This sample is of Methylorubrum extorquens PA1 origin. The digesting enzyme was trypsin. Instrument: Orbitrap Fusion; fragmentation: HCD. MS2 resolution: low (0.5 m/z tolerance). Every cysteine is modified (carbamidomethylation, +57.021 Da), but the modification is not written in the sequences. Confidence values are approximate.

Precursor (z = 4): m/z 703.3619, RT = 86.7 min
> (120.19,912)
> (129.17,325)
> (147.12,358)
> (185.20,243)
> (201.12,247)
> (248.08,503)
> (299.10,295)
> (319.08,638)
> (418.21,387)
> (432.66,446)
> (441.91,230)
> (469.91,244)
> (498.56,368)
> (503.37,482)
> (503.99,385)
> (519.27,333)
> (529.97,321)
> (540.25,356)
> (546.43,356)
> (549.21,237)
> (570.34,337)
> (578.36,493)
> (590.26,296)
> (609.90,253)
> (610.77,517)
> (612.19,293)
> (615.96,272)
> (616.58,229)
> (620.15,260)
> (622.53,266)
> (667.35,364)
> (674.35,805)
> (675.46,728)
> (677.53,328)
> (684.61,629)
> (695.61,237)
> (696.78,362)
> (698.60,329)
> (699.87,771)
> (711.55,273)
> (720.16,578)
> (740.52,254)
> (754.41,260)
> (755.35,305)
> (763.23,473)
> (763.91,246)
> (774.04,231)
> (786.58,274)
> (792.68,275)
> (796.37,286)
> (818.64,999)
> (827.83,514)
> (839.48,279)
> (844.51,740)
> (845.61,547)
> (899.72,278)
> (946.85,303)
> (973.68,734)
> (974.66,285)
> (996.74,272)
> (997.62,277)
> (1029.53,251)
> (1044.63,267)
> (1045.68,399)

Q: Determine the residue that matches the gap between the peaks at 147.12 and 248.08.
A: Spacing 100.96 -> threonine (T), residue mass 101.05.

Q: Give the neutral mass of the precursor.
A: 2809.418 Da, which is the difference m/z − 1.00728 multiplied by 4.

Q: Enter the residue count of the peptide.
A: 26 residues long.

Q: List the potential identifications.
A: QAVSEIYKGDEFASQLAEGLQQVATK
Est. probability: 99%
Runners-up: -

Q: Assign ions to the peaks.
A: immonium F (120.19), y1 (147.12), y2 (248.08), b3 (299.10), y3 (319.08), y4 (418.21), y5 or b10^2 (546.43), b11^2 (610.77), y6 (674.35), b13^2 (720.16), b14-18^2 (754.41), b14^2 (763.23), y15^2 (796.37), b15^2 (827.83), y8 (844.51), y18^2 (946.85), y10 (1044.63)

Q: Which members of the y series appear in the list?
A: y1, y2, y3, y4, y6, y8, y10, y15 and y18.

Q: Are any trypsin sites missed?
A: n = 1; after K8.

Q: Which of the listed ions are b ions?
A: b3, b11, b13, b14 and b15.